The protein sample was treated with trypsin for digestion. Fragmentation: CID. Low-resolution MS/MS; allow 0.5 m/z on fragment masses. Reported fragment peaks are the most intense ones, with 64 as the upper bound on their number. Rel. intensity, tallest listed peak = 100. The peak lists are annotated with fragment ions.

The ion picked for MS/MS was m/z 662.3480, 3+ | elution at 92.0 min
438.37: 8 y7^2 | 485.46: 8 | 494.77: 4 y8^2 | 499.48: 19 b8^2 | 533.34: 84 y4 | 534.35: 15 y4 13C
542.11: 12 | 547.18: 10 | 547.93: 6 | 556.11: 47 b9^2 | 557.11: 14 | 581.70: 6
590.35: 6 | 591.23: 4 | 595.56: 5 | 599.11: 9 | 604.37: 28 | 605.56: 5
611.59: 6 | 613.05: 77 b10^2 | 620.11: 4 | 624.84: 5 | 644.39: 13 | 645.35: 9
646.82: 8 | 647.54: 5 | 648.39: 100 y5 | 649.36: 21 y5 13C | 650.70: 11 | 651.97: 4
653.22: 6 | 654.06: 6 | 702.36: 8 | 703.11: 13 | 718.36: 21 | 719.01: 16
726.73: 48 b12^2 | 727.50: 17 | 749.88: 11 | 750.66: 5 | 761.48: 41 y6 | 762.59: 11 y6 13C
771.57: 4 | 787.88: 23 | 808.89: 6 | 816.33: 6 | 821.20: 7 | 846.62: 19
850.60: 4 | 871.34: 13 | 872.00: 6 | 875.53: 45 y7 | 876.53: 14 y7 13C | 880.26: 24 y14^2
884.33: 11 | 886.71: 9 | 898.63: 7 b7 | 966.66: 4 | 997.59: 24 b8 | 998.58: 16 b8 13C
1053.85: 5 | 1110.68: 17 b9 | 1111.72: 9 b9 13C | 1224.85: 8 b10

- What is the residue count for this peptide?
  16 residues long.

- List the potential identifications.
  LIQQHYDVLNIDPNFR
Reliability: confident
Also possible: none in contention

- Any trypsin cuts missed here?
  Missed sites: 0.